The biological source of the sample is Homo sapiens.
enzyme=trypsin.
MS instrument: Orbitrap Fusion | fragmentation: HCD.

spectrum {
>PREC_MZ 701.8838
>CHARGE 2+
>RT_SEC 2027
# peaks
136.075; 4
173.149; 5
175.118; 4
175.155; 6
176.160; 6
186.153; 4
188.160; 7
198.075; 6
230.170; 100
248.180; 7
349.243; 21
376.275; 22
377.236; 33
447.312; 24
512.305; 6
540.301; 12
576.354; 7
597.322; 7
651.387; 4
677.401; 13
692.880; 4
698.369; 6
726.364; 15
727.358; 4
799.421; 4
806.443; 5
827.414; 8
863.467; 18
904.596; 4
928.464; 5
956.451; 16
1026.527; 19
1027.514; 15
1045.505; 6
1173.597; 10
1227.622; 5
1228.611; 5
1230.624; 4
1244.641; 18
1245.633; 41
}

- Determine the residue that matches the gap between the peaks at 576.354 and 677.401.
  That is a gap of 101.047, so it matches threonine (T) (residue mass 101.048).

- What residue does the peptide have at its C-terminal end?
  Lysine (K)

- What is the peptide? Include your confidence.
  1. (+229.16)-FYGETEAK(+229.16) (99%)

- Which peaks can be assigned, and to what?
  m/z 376.275: y1
m/z 447.312: y2
m/z 576.354: y3
m/z 677.401: y4
m/z 806.443: y5
m/z 863.467: y6
m/z 1026.527: y7
m/z 377.236: b1
m/z 540.301: b2
m/z 597.322: b3
m/z 726.364: b4
m/z 827.414: b5
m/z 956.451: b6
m/z 349.243: a1
m/z 512.305: a2
m/z 698.369: a4
m/z 799.421: a5
m/z 928.464: a6
m/z 692.880: parent-H2O++
m/z 136.075: Y immonium
m/z 230.170: intact tag

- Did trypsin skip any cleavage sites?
  No site was missed.

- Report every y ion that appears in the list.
  y1, y2, y3, y4, y5, y6 and y7.

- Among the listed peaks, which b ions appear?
  b1, b2, b3, b4, b5 and b6.